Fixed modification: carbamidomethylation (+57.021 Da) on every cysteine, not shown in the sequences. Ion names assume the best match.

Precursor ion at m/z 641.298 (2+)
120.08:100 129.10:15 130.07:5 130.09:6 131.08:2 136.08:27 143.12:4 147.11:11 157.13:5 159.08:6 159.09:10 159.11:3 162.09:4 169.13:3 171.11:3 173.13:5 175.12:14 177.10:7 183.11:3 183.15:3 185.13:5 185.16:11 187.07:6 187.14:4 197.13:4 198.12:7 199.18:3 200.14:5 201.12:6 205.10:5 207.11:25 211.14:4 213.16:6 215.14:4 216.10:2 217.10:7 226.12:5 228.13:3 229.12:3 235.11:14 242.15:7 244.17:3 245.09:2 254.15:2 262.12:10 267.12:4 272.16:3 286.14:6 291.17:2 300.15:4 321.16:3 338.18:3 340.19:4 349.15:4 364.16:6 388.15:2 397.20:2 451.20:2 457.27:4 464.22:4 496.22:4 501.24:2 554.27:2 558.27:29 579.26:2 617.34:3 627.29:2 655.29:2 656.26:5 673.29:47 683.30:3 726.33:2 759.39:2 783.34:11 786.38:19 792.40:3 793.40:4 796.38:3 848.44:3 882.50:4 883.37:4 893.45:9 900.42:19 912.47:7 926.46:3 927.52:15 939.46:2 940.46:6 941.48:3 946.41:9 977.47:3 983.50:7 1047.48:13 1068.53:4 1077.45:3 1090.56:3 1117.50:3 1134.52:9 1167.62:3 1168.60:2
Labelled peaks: y1 +R 175.12; y2 +Y 338.18; y3 +Y 501.24; y4 +G 558.27; y5 +D 673.29; y6 +I 786.38; y7 +N 900.42; y8 +F 1047.48; y9 +S 1134.52; b2 +FS 235.11; b4 +FN 496.22; y2-NH3 321.16; y9-NH3 1117.50; b2-H2O 217.10; b3-H2O 364.16; a2 207.11; NI-CO internal 200.14; ID-CO internal 201.12; NI internal 228.13; ID internal 229.12; FN internal 262.12; IDG internal 286.14; SFN internal 349.15; immonium F 120.08; immonium Y 136.08
Assignment: FSFNIDGYYR
ID confidence: secure
Modifications: none; Calculated mass: 1280.5826 Da; Matched intensity: 53%; Bonds covered: 9 of 9; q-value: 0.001; Precursor neutral mass: 1280.581 Da; Residues the ladder does not order: none

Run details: For digestion, trypsin was used. Note that the data were acquired on Q Exactive HF with HCD fragmentation.